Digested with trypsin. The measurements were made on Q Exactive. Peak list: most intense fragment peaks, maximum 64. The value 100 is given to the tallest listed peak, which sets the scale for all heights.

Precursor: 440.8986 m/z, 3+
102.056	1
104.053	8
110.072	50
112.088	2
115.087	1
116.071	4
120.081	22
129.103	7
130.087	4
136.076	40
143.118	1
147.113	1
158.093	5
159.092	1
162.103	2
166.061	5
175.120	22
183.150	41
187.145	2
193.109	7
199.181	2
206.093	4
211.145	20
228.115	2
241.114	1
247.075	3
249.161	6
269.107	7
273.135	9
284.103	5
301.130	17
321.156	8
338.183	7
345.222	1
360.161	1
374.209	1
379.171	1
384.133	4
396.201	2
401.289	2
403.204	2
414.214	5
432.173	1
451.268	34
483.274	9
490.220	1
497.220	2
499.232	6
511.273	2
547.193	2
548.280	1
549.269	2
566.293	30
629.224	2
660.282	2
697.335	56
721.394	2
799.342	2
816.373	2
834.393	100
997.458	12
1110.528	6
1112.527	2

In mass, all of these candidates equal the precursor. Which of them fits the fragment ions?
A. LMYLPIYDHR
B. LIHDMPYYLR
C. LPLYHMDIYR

C, which is LPLYHMDIYR. The b and y ion matches total 1 for A, 2 for B and 9 for C.

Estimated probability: 99%
Peak assignments: {"834.393": "y_6", "697.335": "y_5", "110.072": "immonium H", "183.150": "a_2", "136.076": "immonium Y", "451.268": "y_3", "566.293": "y_4", "175.120": "y_1", "211.145": "b_2", "301.130": "internal-YH", "997.458": "y_7", "273.135": "internal-YH-CO", "104.053": "immonium M", "321.156": "y_2-NH3", "338.183": "y_2", "269.107": "internal-HM", "499.232": "y_7++", "414.214": "internal-LYH", "158.093": "y_1-NH3", "384.133": "internal-HMD", "247.075": "internal-MD", "497.220": "internal-HMDI", "549.269": "y_4-NH3", "112.088": "immonium R-NH3", "403.204": "y_9+++", "548.280": "y_4-H2O", "432.173": "internal-YHM", "360.161": "internal-MDI", "374.209": "internal-PLY", "241.114": "internal-HM-CO"}